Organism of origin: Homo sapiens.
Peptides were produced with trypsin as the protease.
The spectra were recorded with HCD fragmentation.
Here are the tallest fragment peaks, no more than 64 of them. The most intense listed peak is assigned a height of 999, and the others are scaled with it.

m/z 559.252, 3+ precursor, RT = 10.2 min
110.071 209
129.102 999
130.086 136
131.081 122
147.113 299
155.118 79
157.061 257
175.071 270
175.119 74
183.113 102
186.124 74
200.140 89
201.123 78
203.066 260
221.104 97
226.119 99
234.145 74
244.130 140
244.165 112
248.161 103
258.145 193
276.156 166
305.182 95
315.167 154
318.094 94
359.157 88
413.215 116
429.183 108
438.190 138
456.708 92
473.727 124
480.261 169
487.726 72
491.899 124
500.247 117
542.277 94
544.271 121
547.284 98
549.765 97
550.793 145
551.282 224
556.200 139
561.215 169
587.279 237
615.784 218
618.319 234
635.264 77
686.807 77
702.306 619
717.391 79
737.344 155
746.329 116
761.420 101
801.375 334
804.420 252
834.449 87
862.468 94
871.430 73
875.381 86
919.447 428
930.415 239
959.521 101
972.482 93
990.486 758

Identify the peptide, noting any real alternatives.
- SDDKDGKEVDSSHEK, 99%

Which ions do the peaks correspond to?
imm(H) at 110.07, y1-H2O at 129.10, y1-NH3 at 130.09, y1 at 147.11, a2 at 175.07, internal GK at 186.12, b2 at 203.07, internal DK at 244.13, y2-H2O at 258.15, y2 at 276.16, b3 at 318.09, internal DDK at 359.16, y3 at 413.22, b8-H2O 2+ at 429.18, b8 2+ at 438.19, y8-H2O 2+ at 456.71, b9 2+ at 487.73, y13 3+ at 491.90, y4 at 500.25, b5 at 561.22, y5 at 587.28, y11 2+ at 615.78, y6 at 702.31, y13 2+ at 737.34, b7 at 746.33, y7 at 801.38, b8 at 875.38, y8 at 930.42
Probably co-isolated: KADSVANQGTK [z=2] - b2 at 200.14, y2 at 248.16, y3 at 305.18, b3 at 315.17, y5 at 547.28, y6 at 618.32, y7 at 717.39, y8 at 804.42, b9 at 871.43, y9 at 919.45, b10 at 972.48, y10 at 990.49